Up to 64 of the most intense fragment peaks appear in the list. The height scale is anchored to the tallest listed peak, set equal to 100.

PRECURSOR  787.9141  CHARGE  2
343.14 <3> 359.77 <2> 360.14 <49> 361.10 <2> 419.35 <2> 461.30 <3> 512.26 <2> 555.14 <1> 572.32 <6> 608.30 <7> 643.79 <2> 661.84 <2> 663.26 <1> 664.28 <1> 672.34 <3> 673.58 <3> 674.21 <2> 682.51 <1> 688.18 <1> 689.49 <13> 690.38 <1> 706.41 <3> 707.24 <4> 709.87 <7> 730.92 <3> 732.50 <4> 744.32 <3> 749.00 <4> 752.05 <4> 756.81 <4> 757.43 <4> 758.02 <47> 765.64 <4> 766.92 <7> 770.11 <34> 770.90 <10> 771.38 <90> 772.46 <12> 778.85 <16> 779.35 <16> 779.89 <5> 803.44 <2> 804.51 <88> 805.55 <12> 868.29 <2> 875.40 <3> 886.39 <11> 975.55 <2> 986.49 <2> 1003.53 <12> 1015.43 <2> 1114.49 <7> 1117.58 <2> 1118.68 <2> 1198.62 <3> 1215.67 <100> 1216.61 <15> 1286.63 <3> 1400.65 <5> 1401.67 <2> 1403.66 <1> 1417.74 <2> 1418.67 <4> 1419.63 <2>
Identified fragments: 360.14 -> y4 | 572.32 -> y6 | 771.38 -> y8 | 886.39 -> y9 | 1114.49 -> y11 | 461.30 -> b1 | 689.49 -> b3 | 804.51 -> b4 | 875.40 -> b5 | 1003.53 -> b6 | 1215.67 -> b8 | 608.30 -> b8^2+ | 1286.63 -> b9 | 1400.65 -> b11 | 343.14 -> y4-17 | 672.34 -> b3-17 | 1198.62 -> b8-17 | 778.85 -> parent-18^2+ | 361.10 -> y4 iso1 | 690.38 -> b3 iso1 | 772.46 -> y8 iso1 | 805.55 -> b4 iso1 | 1216.61 -> b8 iso1 | 1401.67 -> b11 iso1
Best candidate: (+304.21)-RVEDAQPDAGGR
ID confidence: 99%
Modified residues: a TMTpro tag on the N-terminus; Molecular formula: C58[13C]7H108N20[15N]2O23; Monoisotopic mass: 1573.8133 Da; Explained intensity: 69%; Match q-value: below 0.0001; From protein: Transcriptional regulator, MarR family (KY5_3848c, A0A291QBI0); Observed mass: 1573.814 Da

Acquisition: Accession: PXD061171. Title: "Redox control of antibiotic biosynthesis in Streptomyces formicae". Species: Streptomyces formicae. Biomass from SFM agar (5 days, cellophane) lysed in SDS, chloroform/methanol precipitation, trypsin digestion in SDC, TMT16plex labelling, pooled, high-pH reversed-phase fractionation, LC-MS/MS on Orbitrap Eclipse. The sample: material: whole-cell biomass; medium: SFM agar; time: 5 days growth. The peptides result from digestion with trypsin. The mass spectrometer used was Orbitrap Eclipse, with CID as the fragmentation method. Fragments were measured at unit resolution, so match them within 0.5 m/z.